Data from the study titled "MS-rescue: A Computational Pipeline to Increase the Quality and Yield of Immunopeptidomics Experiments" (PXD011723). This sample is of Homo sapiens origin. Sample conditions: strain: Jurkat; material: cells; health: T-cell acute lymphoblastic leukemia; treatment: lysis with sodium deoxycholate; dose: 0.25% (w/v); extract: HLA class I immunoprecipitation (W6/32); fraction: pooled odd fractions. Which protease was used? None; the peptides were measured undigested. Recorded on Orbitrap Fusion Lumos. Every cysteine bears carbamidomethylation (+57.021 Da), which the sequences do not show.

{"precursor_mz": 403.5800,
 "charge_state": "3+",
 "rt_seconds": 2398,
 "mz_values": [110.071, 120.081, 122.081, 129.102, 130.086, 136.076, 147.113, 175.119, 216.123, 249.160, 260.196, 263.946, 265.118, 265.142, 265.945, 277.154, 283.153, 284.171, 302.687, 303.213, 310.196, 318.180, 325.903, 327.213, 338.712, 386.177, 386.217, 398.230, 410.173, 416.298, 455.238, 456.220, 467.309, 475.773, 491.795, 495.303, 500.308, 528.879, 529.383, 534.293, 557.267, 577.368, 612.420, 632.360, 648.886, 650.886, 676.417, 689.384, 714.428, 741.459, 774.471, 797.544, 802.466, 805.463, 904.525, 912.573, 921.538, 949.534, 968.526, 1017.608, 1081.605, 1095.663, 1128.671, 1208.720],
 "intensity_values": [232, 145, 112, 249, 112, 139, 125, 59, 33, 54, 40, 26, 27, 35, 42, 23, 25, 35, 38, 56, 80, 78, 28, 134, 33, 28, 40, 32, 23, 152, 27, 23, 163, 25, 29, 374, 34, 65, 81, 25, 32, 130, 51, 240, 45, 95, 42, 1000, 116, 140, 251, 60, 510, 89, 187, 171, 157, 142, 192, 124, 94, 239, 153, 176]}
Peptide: RVAPAHGLFLK
Confidence in the match: 99%
Elemental formula: C57H93N17O12 | Error: -0.7 ppm | Source protein: tRNA pseudouridine synthase-like 1 (PUSL1, Q8N0Z8) | Location: 270-280
Fragment matches: 147.113 (y1 +K); 260.196 (y2 +L); 577.368 (y5 +GLF); 714.428 (y6 +H); 327.213 (b3 +RVA); 495.303 (b5 +PA); 632.360 (b6 +H); 689.384 (b7 +G); 802.466 (b8 +L); 949.534 (b9 +F); 129.102 (y1-H2O); 130.086 (y1-NH3); 120.081 (b2-NH3^2+); 467.309 (a5); 774.471 (a8); 921.538 (a9); 1208.720 (prec); 318.180 (internal-GLF); 455.238 (internal-HGLF); 110.071 (immonium H)